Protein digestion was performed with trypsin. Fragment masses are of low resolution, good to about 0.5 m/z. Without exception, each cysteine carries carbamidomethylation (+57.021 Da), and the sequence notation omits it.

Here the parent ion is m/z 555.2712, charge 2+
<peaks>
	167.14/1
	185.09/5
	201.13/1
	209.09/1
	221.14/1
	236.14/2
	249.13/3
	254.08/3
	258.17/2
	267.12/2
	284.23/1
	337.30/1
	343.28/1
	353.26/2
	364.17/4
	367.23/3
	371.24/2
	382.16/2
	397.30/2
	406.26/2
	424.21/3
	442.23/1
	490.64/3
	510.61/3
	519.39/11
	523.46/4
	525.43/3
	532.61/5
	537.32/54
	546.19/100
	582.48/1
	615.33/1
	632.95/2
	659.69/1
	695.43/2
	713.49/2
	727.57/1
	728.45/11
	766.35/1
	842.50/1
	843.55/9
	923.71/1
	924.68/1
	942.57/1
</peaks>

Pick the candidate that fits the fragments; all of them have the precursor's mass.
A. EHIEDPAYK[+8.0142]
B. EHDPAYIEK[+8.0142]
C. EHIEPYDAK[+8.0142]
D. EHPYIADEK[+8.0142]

B
Matched b and y fragment ions: 3 for A, 8 for B, 4 for C and 5 for D.

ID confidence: 99%
Annotation:
mz,ion
284.23,y2 +EK[+8.0142]
397.30,y3 +I
728.45,y6 +PAY
843.55,y7 +D
382.16,b3 +EHD
249.13,b2-18
364.17,b3-18
695.43,b6-18
546.19,precursor-18^2